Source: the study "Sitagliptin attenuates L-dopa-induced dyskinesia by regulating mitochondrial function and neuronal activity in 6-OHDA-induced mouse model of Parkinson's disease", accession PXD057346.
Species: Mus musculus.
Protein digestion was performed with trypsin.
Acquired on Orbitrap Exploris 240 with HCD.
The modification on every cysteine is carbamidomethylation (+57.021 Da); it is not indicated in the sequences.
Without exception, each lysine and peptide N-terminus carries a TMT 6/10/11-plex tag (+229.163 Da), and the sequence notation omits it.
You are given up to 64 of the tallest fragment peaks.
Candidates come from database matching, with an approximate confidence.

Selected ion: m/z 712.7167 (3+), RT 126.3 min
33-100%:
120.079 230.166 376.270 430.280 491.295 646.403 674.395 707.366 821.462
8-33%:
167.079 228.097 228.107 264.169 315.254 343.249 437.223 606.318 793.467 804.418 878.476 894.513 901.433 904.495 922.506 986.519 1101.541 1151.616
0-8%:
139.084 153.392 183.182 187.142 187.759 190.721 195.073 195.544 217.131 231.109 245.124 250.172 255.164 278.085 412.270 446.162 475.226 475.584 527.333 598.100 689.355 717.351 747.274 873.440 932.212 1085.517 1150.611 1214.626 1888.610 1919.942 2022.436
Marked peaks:
ion	m/z
y1 +K	376.270
y2 +D	491.295
y3 +D	606.318
y4 +T	707.366
y5 +P	804.418
y6 +S(-h2o)	873.440
y6^2	437.223
y7 +L	986.519
y8 +D	1101.541
y9 +L	1214.626
b1 +L	343.249
b2 +S	430.280
b3 +P	527.333
b4 +F	674.395
b5 +F	821.462
b6 +T	922.506
b8 +LD	1150.611
y4-H2O	689.355
b2-H2O	412.270
b6-H2O	904.495
a1	315.254
a4	646.403
a5	793.467
a6	894.513
int(S(-h2o)P-CO)	139.084
int(S(-h2o)P)	167.079
int(PF-CO)	217.131
int(PF)	245.124
Imm-F	120.079
tag ion	230.166
b8 13C	1151.616
Candidates: {"LSPFFTLDLS(-h2o)PTDDK": "very likely, 90%"}
Mods: dehydration on S10
Formula: C94[13C]8H156N18[15N]2O29
Calculated mass: 2135.1556 Da
Mass error: -12.8 ppm
Matched intensity: 81%
Backbone bonds with an ion: 14 of 14
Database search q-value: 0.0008
Taxon: Mus musculus